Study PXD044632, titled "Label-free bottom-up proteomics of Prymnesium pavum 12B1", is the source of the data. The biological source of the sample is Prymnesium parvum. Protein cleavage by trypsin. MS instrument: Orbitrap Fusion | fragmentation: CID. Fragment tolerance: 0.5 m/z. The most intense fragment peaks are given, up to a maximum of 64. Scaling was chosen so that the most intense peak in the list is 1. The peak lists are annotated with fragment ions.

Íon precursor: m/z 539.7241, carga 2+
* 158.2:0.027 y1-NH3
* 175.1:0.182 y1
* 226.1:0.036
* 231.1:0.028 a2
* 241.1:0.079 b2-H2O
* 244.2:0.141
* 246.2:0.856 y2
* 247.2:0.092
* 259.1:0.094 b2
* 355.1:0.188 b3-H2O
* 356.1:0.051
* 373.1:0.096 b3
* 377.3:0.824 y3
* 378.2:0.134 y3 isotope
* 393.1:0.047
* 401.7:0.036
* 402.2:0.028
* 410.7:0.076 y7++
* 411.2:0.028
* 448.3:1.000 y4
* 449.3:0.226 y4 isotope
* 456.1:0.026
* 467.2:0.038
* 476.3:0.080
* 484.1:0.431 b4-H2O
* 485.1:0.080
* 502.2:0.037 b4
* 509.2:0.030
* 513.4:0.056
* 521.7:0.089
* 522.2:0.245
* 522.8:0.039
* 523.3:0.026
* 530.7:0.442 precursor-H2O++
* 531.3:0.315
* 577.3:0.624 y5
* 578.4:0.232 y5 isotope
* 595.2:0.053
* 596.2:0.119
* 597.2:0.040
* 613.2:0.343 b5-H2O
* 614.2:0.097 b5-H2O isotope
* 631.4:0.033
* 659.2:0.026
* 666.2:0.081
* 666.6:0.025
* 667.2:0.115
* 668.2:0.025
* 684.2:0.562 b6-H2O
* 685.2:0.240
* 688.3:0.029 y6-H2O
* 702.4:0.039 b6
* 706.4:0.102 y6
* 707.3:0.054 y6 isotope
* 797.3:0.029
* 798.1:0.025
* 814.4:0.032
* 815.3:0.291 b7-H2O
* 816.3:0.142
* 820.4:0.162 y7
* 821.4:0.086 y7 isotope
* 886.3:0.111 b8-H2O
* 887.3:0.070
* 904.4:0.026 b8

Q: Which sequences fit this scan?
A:
#1 EENEEAMAR (99%)

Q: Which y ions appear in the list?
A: y1, y2, y3, y4, y5, y6 and y7.

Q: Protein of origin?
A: PS II complex 12 kDa extrinsic protein (AB1Y20_004426, A0AB34IW75), residues 75 to 83.